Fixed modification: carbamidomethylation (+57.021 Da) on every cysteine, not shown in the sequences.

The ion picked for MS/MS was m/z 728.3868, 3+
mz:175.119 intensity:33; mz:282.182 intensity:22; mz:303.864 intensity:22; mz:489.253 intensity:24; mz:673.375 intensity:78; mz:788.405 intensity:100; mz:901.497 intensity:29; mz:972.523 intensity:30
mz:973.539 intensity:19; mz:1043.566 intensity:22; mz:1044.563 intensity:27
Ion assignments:
y1 +R	175.119
y3 +WQ	489.253
y5 +AL	673.375
y6 +D	788.405
y7 +L	901.497
y8 +A	972.523
y9 +A	1043.566
int PAL	282.182
y9 iso1	1044.563
Call: VSDPALATGGTVAAALDALWQR
Chance of being right: 0.90
Modified residues: none; Monoisotopic mass: 2182.1382 Da; Precursor error: +0.2 ppm; Matched intensity: 90%; Observed mass: 2182.139 Da

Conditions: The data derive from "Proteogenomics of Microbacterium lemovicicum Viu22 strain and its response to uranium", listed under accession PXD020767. The sample was sourced from Microbacterium sp. LEw-1055. Shotgun proteomics of the bacterium Microbacterium lemovicicum Viu22 exposed to 10 µM uranyl nitrate versus an untreated control, sampled at 30 min, 4 h and 24 h. Proteins were identified against a database derived from the strain's complete genome. Proteins separated by SDS-PAGE, bands sliced and digested with trypsin; peptides analysed by nanoLC-MS/MS on a Q Exactive HF with a 180-min gradient. Recorded for this sample: strain: Viu22. Protein cleavage by trypsin. Note that the instrument was Q Exactive HF.